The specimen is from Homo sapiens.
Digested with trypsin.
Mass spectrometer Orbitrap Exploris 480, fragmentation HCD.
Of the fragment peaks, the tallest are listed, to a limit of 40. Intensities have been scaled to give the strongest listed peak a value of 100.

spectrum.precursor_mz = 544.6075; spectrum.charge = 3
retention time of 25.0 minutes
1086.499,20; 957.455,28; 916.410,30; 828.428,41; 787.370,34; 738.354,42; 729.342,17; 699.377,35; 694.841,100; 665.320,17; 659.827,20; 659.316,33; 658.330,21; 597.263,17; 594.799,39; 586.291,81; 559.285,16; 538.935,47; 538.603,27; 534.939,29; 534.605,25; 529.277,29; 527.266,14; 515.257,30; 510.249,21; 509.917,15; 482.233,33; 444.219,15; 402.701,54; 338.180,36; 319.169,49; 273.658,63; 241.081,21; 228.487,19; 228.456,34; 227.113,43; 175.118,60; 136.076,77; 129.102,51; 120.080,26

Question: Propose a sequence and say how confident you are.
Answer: SRAEAALEEESRQR (0.99)

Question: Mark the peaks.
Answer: y1 (175.12) | y4++ (273.66) | y5++ (338.18) | y6++ (402.70) | y9++ (559.29) | y10++ (594.80) | y11++ (659.32) | y12++ (694.84) | b4 (444.22) | b5 (515.26) | b6 (586.29) | b7 (699.38) | b8 (828.43) | b9 (957.46) | b10 (1086.50) | b12++ (665.32) | b13++ (729.34) | y4-NH3 (529.28) | y5-NH3 (658.33) | y6-NH3 (787.37) | y7-NH3 (916.41) | b2-NH3 (227.11) | prec-H2O+++ (538.60) | prec-NH3+++ (538.94)

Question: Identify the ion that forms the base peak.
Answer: It is y12++ at m/z 694.841: the last 12 residues (AEAALEEESRQR), charge 2+.